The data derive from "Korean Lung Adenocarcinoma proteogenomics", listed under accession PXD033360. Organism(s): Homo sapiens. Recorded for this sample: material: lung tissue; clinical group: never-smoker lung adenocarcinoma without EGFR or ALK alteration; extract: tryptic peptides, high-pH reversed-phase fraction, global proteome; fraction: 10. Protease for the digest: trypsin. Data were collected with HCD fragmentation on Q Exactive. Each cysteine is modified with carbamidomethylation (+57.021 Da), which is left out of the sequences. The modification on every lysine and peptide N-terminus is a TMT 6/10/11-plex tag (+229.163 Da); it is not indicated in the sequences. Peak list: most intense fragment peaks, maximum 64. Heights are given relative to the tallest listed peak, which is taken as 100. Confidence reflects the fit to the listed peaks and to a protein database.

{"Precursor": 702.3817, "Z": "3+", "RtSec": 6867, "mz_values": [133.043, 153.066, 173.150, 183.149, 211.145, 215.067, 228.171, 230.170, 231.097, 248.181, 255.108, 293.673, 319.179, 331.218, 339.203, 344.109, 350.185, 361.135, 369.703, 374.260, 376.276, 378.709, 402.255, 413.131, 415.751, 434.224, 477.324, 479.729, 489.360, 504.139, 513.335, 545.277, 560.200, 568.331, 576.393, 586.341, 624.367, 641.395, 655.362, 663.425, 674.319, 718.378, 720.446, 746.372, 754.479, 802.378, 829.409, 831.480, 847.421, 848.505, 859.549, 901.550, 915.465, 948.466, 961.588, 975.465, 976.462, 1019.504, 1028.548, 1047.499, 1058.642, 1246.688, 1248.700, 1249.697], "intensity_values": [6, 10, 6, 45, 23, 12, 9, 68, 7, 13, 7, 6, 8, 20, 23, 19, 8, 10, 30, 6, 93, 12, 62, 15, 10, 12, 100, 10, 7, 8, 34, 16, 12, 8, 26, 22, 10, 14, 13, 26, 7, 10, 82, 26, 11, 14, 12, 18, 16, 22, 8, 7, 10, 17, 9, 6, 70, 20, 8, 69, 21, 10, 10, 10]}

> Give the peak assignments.
376.276 y(1) +K
477.324 y(2) +T
576.393 y(3) +V
663.425 y(4) +S
720.446 y(5) +G
848.505 y(6) +Q
961.588 y(7) +L
1058.642 y(8) +P
331.218 b(1) +T
402.255 b(2) +A
586.341 b(4) +PS
746.372 b(5) +C
847.421 b(6) +T
976.462 b(7) +E
1047.499 b(8) +A
831.480 y(6)-NH3
415.751 y(6)-H2O^2+
568.331 b(4)-H2O
829.409 b(6)-H2O
374.260 a(2)
718.378 a(5)
948.466 a(7)
1019.504 a(8)
183.149 PL-CO internal
211.145 PL internal
231.097 TE internal
339.203 PLQ internal
133.043 immonium C(cam)
230.170 tag ion

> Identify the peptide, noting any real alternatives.
TAPSCTEAPLQGSVTK
Estimated confidence: confident

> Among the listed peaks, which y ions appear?
y1, y2, y3, y4, y5, y6, y7 and y8.

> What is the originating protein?
E3 ubiquitin-protein ligase makorin-1 (MKRN1, Q9UHC7), residues 182 to 197.

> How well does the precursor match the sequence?
From the calculated m/z, 702.3819, an error of -0.3 ppm follows.